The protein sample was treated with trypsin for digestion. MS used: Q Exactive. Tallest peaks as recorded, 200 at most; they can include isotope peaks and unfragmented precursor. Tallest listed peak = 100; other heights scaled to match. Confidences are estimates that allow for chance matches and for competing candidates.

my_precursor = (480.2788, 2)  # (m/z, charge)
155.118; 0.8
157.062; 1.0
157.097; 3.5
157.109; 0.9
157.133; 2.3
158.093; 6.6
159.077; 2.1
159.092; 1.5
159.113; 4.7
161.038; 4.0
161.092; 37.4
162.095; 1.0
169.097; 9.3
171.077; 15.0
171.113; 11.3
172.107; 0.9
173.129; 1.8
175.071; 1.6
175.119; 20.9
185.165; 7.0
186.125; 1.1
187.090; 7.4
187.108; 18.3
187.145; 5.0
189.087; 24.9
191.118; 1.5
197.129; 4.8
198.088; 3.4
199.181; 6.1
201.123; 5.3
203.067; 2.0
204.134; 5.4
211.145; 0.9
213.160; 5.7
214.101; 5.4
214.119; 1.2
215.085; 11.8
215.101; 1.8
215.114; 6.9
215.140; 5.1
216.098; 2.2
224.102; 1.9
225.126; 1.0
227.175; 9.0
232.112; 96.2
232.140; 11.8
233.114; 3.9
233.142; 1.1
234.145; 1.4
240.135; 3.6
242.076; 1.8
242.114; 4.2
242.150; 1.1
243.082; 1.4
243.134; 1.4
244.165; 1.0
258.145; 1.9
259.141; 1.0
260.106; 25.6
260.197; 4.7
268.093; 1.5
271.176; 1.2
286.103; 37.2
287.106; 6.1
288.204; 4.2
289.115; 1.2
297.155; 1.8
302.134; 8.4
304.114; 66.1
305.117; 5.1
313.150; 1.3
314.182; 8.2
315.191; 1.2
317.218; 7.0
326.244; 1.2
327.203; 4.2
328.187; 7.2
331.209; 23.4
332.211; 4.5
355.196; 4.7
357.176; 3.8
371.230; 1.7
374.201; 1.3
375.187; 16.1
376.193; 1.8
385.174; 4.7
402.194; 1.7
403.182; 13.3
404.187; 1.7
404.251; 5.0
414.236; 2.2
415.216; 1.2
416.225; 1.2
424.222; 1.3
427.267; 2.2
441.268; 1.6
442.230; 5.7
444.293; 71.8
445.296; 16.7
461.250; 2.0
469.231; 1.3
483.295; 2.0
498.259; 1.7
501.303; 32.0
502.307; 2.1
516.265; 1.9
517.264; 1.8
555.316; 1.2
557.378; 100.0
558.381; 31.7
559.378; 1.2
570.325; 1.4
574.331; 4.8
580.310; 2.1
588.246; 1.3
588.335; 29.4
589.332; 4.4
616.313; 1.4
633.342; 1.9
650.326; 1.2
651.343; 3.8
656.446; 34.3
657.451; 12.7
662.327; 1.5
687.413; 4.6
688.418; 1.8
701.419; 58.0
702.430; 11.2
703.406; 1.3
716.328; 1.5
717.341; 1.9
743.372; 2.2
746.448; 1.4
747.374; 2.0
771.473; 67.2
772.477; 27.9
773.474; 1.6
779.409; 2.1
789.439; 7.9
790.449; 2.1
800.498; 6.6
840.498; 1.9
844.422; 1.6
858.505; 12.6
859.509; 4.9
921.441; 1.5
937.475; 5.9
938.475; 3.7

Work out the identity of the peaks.
175.119 [y1+]; 232.140 [y2+]; 331.209 [y3+]; 444.293 [y4+]; 557.378 [y5+]; 656.446 [y6+]; 771.473 [y7+]; 858.505 [y8+]; 189.087 [b2+]; 304.114 [b3+]; 403.182 [b4+]; 516.265 [b5+]; 157.109 [y1-H2O+]; 158.093 [y1-NH3+]; 215.114 [y2-NH3+]; 314.182 [y3-NH3+]; 427.267 [y4-NH3+]; 840.498 [y8-H2O+]; 171.077 [b2-H2O+]; 286.103 [b3-H2O+]; 385.174 [b4-H2O+]; 498.259 [b5-H2O+]; 161.092 [a2+]; 375.187 [a4+]; 157.097 [internal VG]; 175.071 [internal SD-CO]; 185.165 [internal VI-CO]; 187.108 [internal DV-CO]; 199.181 [internal II-CO]; 203.067 [internal SD]; 213.160 [internal VI]; 215.101 [internal DV]; 227.175 [internal II]; 302.134 [internal SDV]; 326.244 [internal VII]; 328.187 [internal DVI]; 415.216 [internal SDVI]; 441.268 [internal DVII]; 162.095 [a2+ iso1]; 233.142 [y2+ iso1]; 287.106 [b3-H2O+ iso1]; 305.117 [b3+ iso1]; 332.211 [y3+ iso1]; 376.193 [a4+ iso1]; 404.187 [b4+ iso1]; 445.296 [y4+ iso1]; 558.381 [y5+ iso1]; 657.451 [y6+ iso1]; 772.477 [y7+ iso1]; 773.474 [y7+ iso2]; 859.509 [y8+ iso1]

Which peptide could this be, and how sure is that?
TSDVIIVGR
Match probability: 99%

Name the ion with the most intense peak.
m/z 557.378 is y5+: the last 5 residues (IIVGR), charge 1+.

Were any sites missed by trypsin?
No.

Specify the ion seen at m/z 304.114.
Peak m/z 304.114 -> b3+: the first 3 residues (TSD), charge 1+.